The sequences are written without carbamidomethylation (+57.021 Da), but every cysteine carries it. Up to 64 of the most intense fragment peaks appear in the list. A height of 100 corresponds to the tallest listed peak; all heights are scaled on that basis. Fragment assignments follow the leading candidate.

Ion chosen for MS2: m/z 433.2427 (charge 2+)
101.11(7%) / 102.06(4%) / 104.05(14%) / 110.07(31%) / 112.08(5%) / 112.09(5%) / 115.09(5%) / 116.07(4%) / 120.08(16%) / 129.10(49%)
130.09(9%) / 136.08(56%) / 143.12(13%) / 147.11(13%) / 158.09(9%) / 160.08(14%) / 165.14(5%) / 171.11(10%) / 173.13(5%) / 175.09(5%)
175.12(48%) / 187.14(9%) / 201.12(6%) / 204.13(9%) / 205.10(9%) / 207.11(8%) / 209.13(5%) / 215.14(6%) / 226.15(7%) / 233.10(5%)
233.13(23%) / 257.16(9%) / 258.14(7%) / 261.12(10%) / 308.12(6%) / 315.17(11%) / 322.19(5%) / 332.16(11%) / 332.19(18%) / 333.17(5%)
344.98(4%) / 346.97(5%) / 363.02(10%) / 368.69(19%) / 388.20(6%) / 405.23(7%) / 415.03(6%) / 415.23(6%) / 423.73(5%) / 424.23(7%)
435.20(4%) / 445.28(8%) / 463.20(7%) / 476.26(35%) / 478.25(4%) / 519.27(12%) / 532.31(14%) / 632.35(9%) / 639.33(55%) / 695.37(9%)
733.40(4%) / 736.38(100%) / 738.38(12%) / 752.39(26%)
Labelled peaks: 147.11 = y1 +K, 332.19 = y3 +GQ, 445.28 = y4 +I, 532.31 = y5 +S, 695.37 = y6 +Y, 752.39 = y7 +G, 171.11 = b2 +LG, 129.10 = y1-H2O, 130.09 = y1-NH3, 257.16 = y2-H2O, 258.14 = y2-NH3, 315.17 = y3-NH3, 143.12 = a2, 308.12 = internal GYS, 101.11 = immonium K, 136.08 = immonium Y
Proposed peptides:
#1 LGYSIGQK (confidence 0.99)
Modifications: none | Calculated mass: 864.4705 Da | Explained intensity: 30% | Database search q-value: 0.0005 | Order not shown by the fragments: G6-Q7

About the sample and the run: Digestion enzyme: trypsin. The instrument was Q Exactive HF, and the fragmentation method was HCD.